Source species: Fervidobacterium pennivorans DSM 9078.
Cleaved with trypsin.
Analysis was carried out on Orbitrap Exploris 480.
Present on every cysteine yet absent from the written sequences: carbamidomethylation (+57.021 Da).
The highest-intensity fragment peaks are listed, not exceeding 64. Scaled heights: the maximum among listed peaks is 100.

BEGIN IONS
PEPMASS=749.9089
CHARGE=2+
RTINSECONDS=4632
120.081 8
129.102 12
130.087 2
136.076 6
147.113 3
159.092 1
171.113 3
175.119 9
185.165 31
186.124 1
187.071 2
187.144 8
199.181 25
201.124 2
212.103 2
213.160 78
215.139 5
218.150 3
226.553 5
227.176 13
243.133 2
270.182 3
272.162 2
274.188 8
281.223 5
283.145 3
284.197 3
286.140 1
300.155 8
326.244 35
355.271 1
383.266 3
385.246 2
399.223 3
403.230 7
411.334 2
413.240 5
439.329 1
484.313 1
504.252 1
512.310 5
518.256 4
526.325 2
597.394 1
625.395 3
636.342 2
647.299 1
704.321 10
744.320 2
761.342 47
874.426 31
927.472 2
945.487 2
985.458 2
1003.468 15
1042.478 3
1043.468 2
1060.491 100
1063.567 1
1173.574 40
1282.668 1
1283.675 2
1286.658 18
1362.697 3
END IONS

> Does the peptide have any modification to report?
Modifications to report: none.

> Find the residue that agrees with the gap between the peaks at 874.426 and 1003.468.
The match is glutamate (E): gap 129.042, residue mass 129.043.

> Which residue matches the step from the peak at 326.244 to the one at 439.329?
The gap equals 113.085 and corresponds to leucine or isoleucine (L/I), which has a residue mass of 113.084.

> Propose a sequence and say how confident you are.
VLLIGEIGGEDEVR
ID confidence: 99%

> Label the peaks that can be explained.
| m/z | ion |
|---|---|
| 171.11 | internal IG |
| 175.12 | y1 |
| 185.17 | a2 |
| 187.07 | internal GE |
| 199.18 | internal LL-CO |
| 213.16 | b2 |
| 215.14 | internal EI-CO |
| 227.18 | internal LL |
| 243.13 | internal EI |
| 274.19 | y2 |
| 284.20 | internal LIG |
| 300.16 | internal IGE |
| 326.24 | b3 |
| 403.23 | y3 |
| 411.33 | a4 |
| 413.24 | internal LIGE |
| 439.33 | b4 |
| 518.26 | y4 |
| 597.39 | a6 |
| 625.40 | b6 |
| 647.30 | y5 |
| 704.32 | y6 |
| 744.32 | y7-NH3 |
| 761.34 | y7 |
| 874.43 | y8 |
| 985.46 | y9-H2O |
| 1003.47 | y9 |
| 1042.48 | y10-H2O |
| 1043.47 | y10-NH3 |
| 1060.49 | y10 |
| 1173.57 | y11 |
| 1286.66 | y12 |

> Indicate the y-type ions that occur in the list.
y1, y2, y3, y4, y5, y6, y7, y8, y9, y10, y11 and y12.

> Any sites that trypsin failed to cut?
No, none.